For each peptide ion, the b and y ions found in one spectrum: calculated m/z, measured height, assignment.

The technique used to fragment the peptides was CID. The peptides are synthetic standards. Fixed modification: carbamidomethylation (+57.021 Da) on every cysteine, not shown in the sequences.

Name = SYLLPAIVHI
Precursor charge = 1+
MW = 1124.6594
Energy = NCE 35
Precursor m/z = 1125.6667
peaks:
[364.187, 10] = b3, [368.229, 10] = y3, [477.271, 30] = b4, [481.313, 20] = y4, [645.361, 90] = b6,
[649.403, 230] = y6, [758.445, 70] = b7, [762.487, 20] = y7, [857.513, 120] = b8, [875.571, 40] = y8,
[994.572, 1000] = b9
//

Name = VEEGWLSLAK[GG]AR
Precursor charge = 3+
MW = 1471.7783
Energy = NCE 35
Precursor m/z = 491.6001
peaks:
[175.119, 50] = y1, [229.118, 200] = b2, [244.651, 20] = y3^2, [246.156, 100] = y2, [280.169, 50] = y4^2,
[336.711, 100] = y5^2, [358.161, 50] = b3, [380.227, 120] = y6^2, [415.182, 30] = b4, [436.769, 40] = y7^2,
[488.294, 10] = y3, [529.809, 30] = y8^2, [558.320, 100] = y9^2, [559.331, 370] = y4, [601.262, 60] = b5,
[614.322, 330] = b10^2, [622.841, 1000] = y10^2, [649.841, 20] = b11^2, [672.415, 180] = y5, [687.362, 160] = y11^2,
[714.346, 60] = b6, [759.447, 90] = y6, [801.378, 40] = b7, [872.531, 20] = y7, [914.462, 30] = b8
//

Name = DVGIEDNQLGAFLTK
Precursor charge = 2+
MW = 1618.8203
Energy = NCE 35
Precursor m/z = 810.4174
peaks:
[248.160, 100] = y2, [272.124, 140] = b3, [361.245, 240] = y3, [385.208, 150] = b4, [496.282, 20] = y9^2,
[508.313, 620] = y4, [514.251, 140] = b5, [579.350, 130] = y5, [618.317, 50] = y11^2, [629.278, 60] = b6,
[636.372, 650] = y6, [674.859, 60] = y12^2, [703.370, 430] = y13^2, [743.321, 80] = b7, [749.456, 340] = y7,
[752.904, 20] = y14^2, [871.379, 170] = b8, [877.514, 130] = y8, [984.463, 280] = b9, [991.557, 310] = y9,
[1041.485, 60] = b10, [1106.584, 440] = y10, [1112.522, 320] = b11, [1235.627, 1000] = y11, [1259.590, 200] = b12,
[1348.711, 10] = y12, [1372.674, 180] = b13, [1405.732, 80] = y13, [1473.722, 100] = b14
//

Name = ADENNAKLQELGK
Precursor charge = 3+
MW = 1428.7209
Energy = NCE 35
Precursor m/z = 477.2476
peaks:
[147.113, 30] = y1, [159.113, 70] = y3^2, [187.071, 280] = b2, [204.134, 170] = y2, [287.663, 80] = y5^2,
[316.114, 60] = b3, [317.218, 220] = y3, [344.205, 320] = y6^2, [372.170, 170] = b7^2, [408.253, 30] = y7^2,
[428.712, 390] = b8^2, [430.157, 730] = b4, [443.771, 70] = y8^2, [446.261, 590] = y4, [492.741, 170] = b9^2,
[500.793, 620] = y9^2, [544.200, 50] = b5, [557.814, 580] = y10^2, [574.320, 890] = y5, [613.804, 790] = b11^2,
[615.237, 130] = b6, [622.336, 1000] = y11^2, [642.315, 160] = b12^2, [679.849, 460] = y12^2, [687.404, 780] = y6,
[743.332, 220] = b7, [856.416, 80] = b8
//

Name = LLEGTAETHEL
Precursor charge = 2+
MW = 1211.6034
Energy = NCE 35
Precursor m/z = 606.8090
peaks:
[227.175, 357] = b2, [356.218, 143] = b3, [398.203, 119] = y3, [400.693, 48] = y7^2, [413.239, 24] = b4,
[429.204, 24] = y8^2, [493.725, 381] = y9^2, [499.251, 381] = y4, [514.287, 143] = b5, [541.262, 738] = b10^2,
[550.267, 476] = y10^2, [585.324, 238] = b6, [628.294, 286] = y5, [699.331, 476] = y6, [714.367, 95] = b7,
[800.378, 214] = y7, [815.415, 71] = b8, [857.400, 690] = y8, [952.473, 119] = b9, [986.443, 1000] = y9,
[1081.516, 48] = b10
//

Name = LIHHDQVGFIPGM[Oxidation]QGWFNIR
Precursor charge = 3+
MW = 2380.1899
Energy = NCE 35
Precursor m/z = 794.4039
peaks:
[402.246, 20] = y3, [450.738, 20] = b8^2, [524.272, 260] = b9^2, [534.258, 20] = y8^2, [549.314, 60] = y4,
[562.769, 10] = y9^2, [580.814, 390] = b10^2, [611.295, 1000] = y10^2, [616.320, 10] = b5, [629.341, 30] = b11^2,
[657.851, 20] = b12^2, [667.837, 140] = y11^2, [731.369, 60] = b13^2, [735.394, 30] = y5, [741.372, 30] = y12^2,
[744.379, 20] = b6, [769.882, 40] = y13^2, [823.909, 20] = b15^2, [843.447, 40] = b7, [900.469, 40] = b8,
[916.949, 90] = b16^2, [920.474, 40] = y7, [990.483, 50] = b17^2, [1009.489, 20] = y17^2, [1047.537, 190] = b9,
[1067.509, 20] = y8, [1078.018, 20] = y18^2, [1104.046, 80] = b19^2, [1124.531, 30] = y9, [1160.621, 670] = b10,
[1221.583, 510] = y10
//

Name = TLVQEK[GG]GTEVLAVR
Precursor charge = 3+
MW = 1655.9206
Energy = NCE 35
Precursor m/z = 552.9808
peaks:
[175.119, 10] = y1, [215.139, 140] = b2, [274.187, 50] = y2, [314.207, 60] = b3, [345.224, 180] = y3,
[394.237, 20] = y7^2, [407.227, 20] = b6^2, [422.748, 10] = y8^2, [442.266, 40] = b4, [458.309, 250] = y4,
[486.261, 30] = b8^2, [543.817, 30] = y9^2, [557.377, 100] = y5, [571.309, 50] = b5, [600.317, 110] = b10^2,
[608.338, 50] = y10^2, [656.859, 120] = b11^2, [672.367, 100] = y11^2, [686.420, 60] = y6, [692.378, 30] = b12^2,
[721.902, 1000] = y12^2, [787.467, 20] = y7, [813.446, 30] = b6, [844.489, 30] = y8, [870.468, 20] = b7,
[971.516, 10] = b8, [1100.558, 10] = b9
//

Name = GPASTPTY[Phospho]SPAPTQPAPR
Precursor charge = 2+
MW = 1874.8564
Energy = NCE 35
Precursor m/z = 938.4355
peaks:
[272.172, 10] = y2, [313.151, 10] = b4, [414.198, 70] = b5, [440.262, 230] = y4, [511.251, 40] = b6,
[568.320, 50] = y5, [612.299, 60] = b7, [669.368, 210] = y6, [731.840, 460] = y13^2, [766.421, 580] = y7,
[782.364, 160] = y14^2, [825.880, 90] = y15^2, [837.458, 100] = y8, [855.328, 40] = b8, [861.398, 60] = y16^2,
[909.925, 50] = y17^2, [934.510, 20] = y9, [1021.543, 320] = y10, [1110.450, 180] = b11, [1207.503, 20] = b12,
[1264.572, 80] = y11, [1308.551, 20] = b13, [1365.620, 60] = y12, [1436.609, 100] = b14, [1462.673, 1000] = y13,
[1533.662, 20] = b15, [1563.720, 20] = y14, [1604.699, 20] = b16, [1701.752, 30] = b17
//

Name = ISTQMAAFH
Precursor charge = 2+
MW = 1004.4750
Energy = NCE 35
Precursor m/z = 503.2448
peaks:
[156.077, 136] = y1, [201.123, 182] = b2, [303.145, 91] = y2, [352.663, 91] = y6^2, [374.182, 455] = y3,
[403.187, 1000] = y7^2, [430.230, 136] = b4, [445.219, 545] = y4, [446.703, 136] = y8^2, [561.270, 864] = b5,
[576.260, 636] = y5, [632.307, 273] = b6, [703.344, 45] = b7, [704.318, 273] = y6, [805.366, 773] = y7,
[850.413, 136] = b8, [892.398, 318] = y8
//

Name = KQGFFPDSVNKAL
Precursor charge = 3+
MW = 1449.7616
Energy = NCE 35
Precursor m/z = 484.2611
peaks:
[203.139, 42] = y2, [272.676, 28] = y5^2, [304.663, 28] = b5^2, [314.182, 28] = b3, [316.192, 141] = y6^2,
[331.234, 28] = y3, [353.190, 197] = b6^2, [410.703, 296] = b7^2, [422.232, 535] = y8^2, [445.277, 873] = y4,
[454.219, 183] = b8^2, [461.251, 239] = b4, [495.766, 155] = y9^2, [503.753, 183] = b9^2, [544.345, 141] = y5,
[560.775, 42] = b10^2, [597.811, 28] = y11^2, [608.319, 718] = b5, [624.822, 380] = b11^2, [631.377, 197] = y6,
[660.341, 1000] = b12^2, [705.372, 28] = b6, [746.404, 85] = y7, [820.399, 85] = b7, [843.457, 28] = y8,
[907.431, 14] = b8
//

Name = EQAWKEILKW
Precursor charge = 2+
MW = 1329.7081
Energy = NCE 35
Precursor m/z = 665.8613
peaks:
[205.097, 333] = y1, [258.108, 200] = b2, [329.146, 133] = b3, [333.192, 467] = y2, [443.227, 67] = b7^2,
[446.276, 267] = y3, [499.769, 67] = b8^2, [501.792, 133] = y7^2, [515.225, 133] = b4, [537.311, 333] = y8^2,
[559.360, 200] = y4, [563.816, 1000] = b9^2, [601.340, 267] = y9^2, [643.320, 467] = b5, [688.403, 200] = y5,
[772.362, 67] = b6, [816.498, 467] = y6, [885.446, 267] = b7, [998.531, 867] = b8, [1002.577, 333] = y7,
[1073.614, 333] = y8, [1126.625, 533] = b9
//

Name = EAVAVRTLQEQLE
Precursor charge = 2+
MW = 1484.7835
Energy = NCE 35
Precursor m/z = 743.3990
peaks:
[261.145, 60] = y2, [300.155, 30] = b3, [371.193, 60] = b4, [389.203, 40] = y3, [470.261, 30] = b5,
[484.780, 30] = b9^2, [518.246, 70] = y4, [549.301, 60] = b10^2, [558.306, 60] = y9^2, [593.825, 20] = y10^2,
[613.330, 300] = b11^2, [626.362, 80] = b6, [643.359, 20] = y11^2, [646.304, 120] = y5, [669.872, 1000] = b12^2,
[678.878, 170] = y12^2, [727.410, 80] = b7, [759.388, 10] = y6, [840.494, 200] = b8, [860.436, 40] = y7,
[968.552, 240] = b9, [1016.537, 30] = y8, [1097.595, 90] = b10, [1115.605, 10] = y9, [1186.643, 10] = y10,
[1225.654, 100] = b11
//

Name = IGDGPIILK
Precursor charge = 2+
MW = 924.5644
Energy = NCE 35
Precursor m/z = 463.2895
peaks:
[147.113, 70] = y1, [171.113, 250] = b2, [260.197, 200] = y2, [286.140, 180] = b3, [343.161, 90] = b4,
[373.281, 130] = y3, [378.237, 20] = y7^2, [406.747, 10] = y8^2, [440.214, 20] = b5, [553.298, 70] = b6,
[583.418, 230] = y5, [640.439, 360] = y6, [666.382, 150] = b7, [755.466, 960] = y7, [779.466, 150] = b8,
[812.488, 1000] = y8
//